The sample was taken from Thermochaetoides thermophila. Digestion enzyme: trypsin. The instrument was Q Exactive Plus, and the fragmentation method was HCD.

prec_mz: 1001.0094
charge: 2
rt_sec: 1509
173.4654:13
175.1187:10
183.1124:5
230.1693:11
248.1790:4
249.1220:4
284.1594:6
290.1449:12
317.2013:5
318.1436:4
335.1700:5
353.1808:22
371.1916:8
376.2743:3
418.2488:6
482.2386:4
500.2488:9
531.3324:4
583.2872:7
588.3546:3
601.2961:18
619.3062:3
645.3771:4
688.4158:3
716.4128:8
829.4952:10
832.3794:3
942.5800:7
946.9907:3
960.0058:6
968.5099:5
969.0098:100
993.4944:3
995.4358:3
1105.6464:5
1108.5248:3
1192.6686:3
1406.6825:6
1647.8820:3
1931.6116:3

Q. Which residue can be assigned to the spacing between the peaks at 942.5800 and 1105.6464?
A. The two peaks differ by 163.0664; this matches tyrosine (Y), residue mass 163.0633.

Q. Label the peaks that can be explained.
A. 175.12 -> y1 +R, 290.14 -> y2 +D, 317.20 -> b1 +[TMT6plex]-S, 418.25 -> b2 +T, 531.33 -> b3 +L, 588.35 -> b4 +G, 645.38 -> b5 +G, 716.41 -> b6 +A, 829.50 -> b7 +I, 942.58 -> b8 +L, 1105.65 -> b9 +Y, 1192.67 -> b10 +S, 832.38 -> y8-64, 995.44 -> y9-64, 1108.52 -> y10-64, 1406.68 -> y14-64, 1647.88 -> b15-64, 688.42 -> a6, 969.01 -> precursor-64(2+), 230.17 -> tag ion

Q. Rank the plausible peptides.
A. [TMT6plex]-STLGGAILYSTGM[Oxidation]VDDR
ID confidence: near certain

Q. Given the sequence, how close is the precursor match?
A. The computed m/z is 1001.0116; the error is therefore -2.2 ppm.

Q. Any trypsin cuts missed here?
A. None were missed.

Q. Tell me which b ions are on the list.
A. b1, b2, b3, b4, b5, b6, b7, b8, b9 and b10.

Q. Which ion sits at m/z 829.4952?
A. m/z: 829.4952 | Ion: b7 | Description: the first 7 residues (STLGGAI), charge 1+